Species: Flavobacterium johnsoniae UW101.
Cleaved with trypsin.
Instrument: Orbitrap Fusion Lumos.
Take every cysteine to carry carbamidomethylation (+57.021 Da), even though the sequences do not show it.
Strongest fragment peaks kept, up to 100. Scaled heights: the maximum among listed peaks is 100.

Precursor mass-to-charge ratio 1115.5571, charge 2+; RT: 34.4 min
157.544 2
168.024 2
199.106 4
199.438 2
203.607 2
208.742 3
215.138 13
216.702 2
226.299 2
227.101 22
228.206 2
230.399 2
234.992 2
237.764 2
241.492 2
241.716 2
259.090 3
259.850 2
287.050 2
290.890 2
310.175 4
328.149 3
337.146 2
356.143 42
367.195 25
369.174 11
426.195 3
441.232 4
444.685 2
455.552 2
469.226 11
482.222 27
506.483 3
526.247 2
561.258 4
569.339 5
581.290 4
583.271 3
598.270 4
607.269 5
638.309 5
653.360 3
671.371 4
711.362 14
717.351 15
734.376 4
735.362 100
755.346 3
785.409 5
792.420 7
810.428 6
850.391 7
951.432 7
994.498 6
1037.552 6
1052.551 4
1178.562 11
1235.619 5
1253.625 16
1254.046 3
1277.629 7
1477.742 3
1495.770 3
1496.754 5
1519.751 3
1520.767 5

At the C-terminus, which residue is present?
K (lysine).

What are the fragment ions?
310.175 [y2], 367.195 [y3], 482.222 [y4], 581.290 [y5], 638.309 [y6], 735.362 [y7], 850.391 [y8], 951.432 [y9], 1178.562 [y11], 1277.629 [y12], 994.498 [y19(2+)], 469.226 [b4], 598.270 [b5], 1052.551 [b10], 1495.770 [b14], 1477.742 [b14-H2O], 215.138 [a2], 441.232 [a4], 199.106 [int. PE-CO], 227.101 [int. PE], 259.090 [int. EE], 356.143 [int. PEE], 369.174 [int. DPGV], 426.195 [int. PGVN[Deamidated]G], 526.247 [int. PEELG], 583.271 [int. PEELGG]

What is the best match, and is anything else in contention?
EIPEELGGKVNLTDPGVN[Deamidated]GYK (99%)

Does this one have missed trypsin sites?
Count: 1. Location: after K9.

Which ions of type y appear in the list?
y2, y3, y4, y5, y6, y7, y8, y9, y11, y12 and y19.

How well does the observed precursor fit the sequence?
Expected m/z 1115.5655; deviation -7.6 ppm.